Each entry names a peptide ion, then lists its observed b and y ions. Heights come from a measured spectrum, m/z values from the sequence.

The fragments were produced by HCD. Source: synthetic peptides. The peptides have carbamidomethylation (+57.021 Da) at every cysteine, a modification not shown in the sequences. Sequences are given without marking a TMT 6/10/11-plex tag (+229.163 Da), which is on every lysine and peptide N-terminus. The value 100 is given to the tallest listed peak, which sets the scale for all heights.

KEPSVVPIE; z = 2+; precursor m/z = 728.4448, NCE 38
> 148.060(2) "y1"
> 261.145(17) "y2"
> 358.197(36) "y3"
> 450.781(70) "b4++"
> 457.266(3) "y4"
> 500.316(100) "b5++"
> 549.850(62) "b6++"
> 587.428(12) "b1"
> 598.376(6) "b7++"
> 654.918(3) "b8++"
> 716.471(17) "b2"
> 813.523(2) "b3"
> 900.555(16) "b4"
> 999.624(28) "b5"
> 1098.692(18) "b6"

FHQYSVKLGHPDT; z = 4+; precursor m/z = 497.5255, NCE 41
> 120.066(4) "y1"
> 235.092(13) "y2"
> 257.652(16) "b2++"
> 321.682(54) "b3++"
> 332.145(51) "y3"
> 377.239(90) "b1"
> 403.213(11) "b4++"
> 446.729(13) "b5++"
> 450.264(14) "b7+++"
> 498.787(4) "y7++"
> 506.966(2) "b9+++"
> 514.298(100) "b2"
> 591.838(4) "y9++"
> 642.356(19) "b3"
> 673.369(4) "y10++"
> 674.893(22) "b7++"
> 731.435(7) "b8++"
> 759.945(11) "b9++"
> 892.451(3) "b5"
> 991.520(4) "b6"

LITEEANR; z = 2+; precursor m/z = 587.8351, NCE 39
> 175.119(93) "y1"
> 289.162(8) "y2"
> 343.254(100) "b1"
> 360.199(73) "y3"
> 456.338(59) "b2"
> 489.242(49) "y4"
> 557.386(35) "b3"
> 618.284(12) "y5"
> 686.429(70) "b4"
> 719.332(43) "y6"
> 815.471(76) "b5"
> 832.416(64) "y7"
> 886.508(30) "b6"
> 1000.551(25) "b7"

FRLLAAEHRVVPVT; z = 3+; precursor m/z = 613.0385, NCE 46
> 110.071(100) "imm(H)"
> 120.066(34) "y1"
> 219.134(9) "y2"
> 267.173(58) "b2++"
> 316.187(13) "y3"
> 323.716(8) "b3++"
> 377.239(18) "b1"
> 380.258(10) "b4++"
> 415.776(14) "b5++"
> 451.295(18) "b6++"
> 515.816(97) "b7++"
> 533.340(6) "b2"
> 584.345(87) "b8++"
> 662.396(34) "b9++"
> 670.425(6) "y6"
> 711.930(13) "b10++"
> 730.938(5) "y13++"
> 759.508(6) "b4"
> 761.464(4) "b11++"
> 807.484(14) "y7"
> 830.545(8) "b5"
> 901.582(11) "b6"
> 1007.563(6) "y9"
> 1030.625(35) "b7"
> 1078.600(5) "y10"
> 1167.684(16) "b8"